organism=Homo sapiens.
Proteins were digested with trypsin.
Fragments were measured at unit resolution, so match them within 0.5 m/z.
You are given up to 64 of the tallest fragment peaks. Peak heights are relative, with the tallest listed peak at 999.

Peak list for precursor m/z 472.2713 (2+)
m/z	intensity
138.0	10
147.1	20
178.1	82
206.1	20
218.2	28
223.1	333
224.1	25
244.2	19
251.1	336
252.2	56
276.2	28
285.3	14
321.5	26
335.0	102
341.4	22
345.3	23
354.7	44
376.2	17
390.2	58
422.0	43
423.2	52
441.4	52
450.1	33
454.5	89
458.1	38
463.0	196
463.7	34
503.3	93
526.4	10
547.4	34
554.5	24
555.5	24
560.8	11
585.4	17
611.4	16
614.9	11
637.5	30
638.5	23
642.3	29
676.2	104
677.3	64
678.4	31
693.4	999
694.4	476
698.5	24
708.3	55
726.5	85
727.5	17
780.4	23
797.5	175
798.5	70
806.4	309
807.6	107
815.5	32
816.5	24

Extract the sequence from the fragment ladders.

At charge 2+, a precursor m/z of 472.2713 gives a neutral mass of 942.528 Da.

y series (read from the C-terminus; start 19.018, water plus a proton):
y2 218.2: +199.2 = perhaps A + K/Q (order unknown)
y4 390.2: +172.0 = perhaps A + T, or D + G (order unknown)
y5 503.3: +113.1 = L/I
y? 693.4: +190.1 = residues not identified by this step
y? 806.4: +113.0 = L/I
From the final y ion to the whole peptide (MH+): 137.1 = H

Beginning at a proton (1.007), read the b ions from the N-terminus:
b2 251.1: +250.1 = perhaps H + L/I, or S + Y (order unknown)
b? 726.5: +475.4 = residues not identified by this step
b? 797.5: +71.0 = A
End of the b ladder to MH+ - H2O: 128.0 = K/Q

That gives HL[190.1]L[172.0]A(K/Q); these steps do not settle the rest. I and L are not distinguished.

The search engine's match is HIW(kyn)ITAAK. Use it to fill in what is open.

The gap of 190.1 is W(kyn), calculated 190.074.
The gap of 172.0 is TA, calculated 172.085.
Peptide mass: 942.529 Da (calculated).

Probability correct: 0.90
Ion assignments: y2 (218.2) | a2 (223.1) | b2 (251.1) | y4 (390.2) | b3-18 (423.2) | precursor-18^2+ (463.0) | y5 (503.3) | b5-18 (637.5) | y6 (693.4) | y6 isotope (694.4) | b6-18 (708.3) | b6 (726.5) | b6 isotope (727.5) | b7 (797.5) | b7 isotope (798.5) | y7 (806.4) | y7 isotope (807.6)